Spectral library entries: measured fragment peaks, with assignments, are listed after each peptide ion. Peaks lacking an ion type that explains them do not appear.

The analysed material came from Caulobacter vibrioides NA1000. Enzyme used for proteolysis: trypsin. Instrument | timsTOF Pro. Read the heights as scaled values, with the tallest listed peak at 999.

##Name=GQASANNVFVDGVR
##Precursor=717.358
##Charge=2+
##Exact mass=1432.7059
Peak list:
229.132 / 39 = a3
257.121 / 51 = b3
326.147 / 37 = b4-H2O
327.129 / 110 = b4-NH3
331.206 / 412 = y3
344.154 / 88 = b4
397.182 / 113 = b5-H2O
398.168 / 141 = b5-NH3
446.234 / 333 = y4
453.243 / 49 = y8++
529.230 / 108 = b6
545.305 / 441 = y5
624.823 / 73 = y12++
626.245 / 47 = b7-NH3
643.273 / 51 = b7
688.854 / 49 = y13++
692.369 / 999 = y6
708.852 / 211 = p-NH3++
724.336 / 65 = b8-H2O
725.319 / 163 = b8-NH3
742.338 / 119 = b8
791.438 / 99 = y7
905.489 / 343 = y8
988.475 / 66 = b10
1002.498 / 51 = y9-NH3
1019.528 / 397 = y9
1090.565 / 174 = y10
1177.605 / 99 = y11
1230.608 / 124 = y12-H2O
1248.627 / 359 = y12
$$$$
Certainty: very high, 99%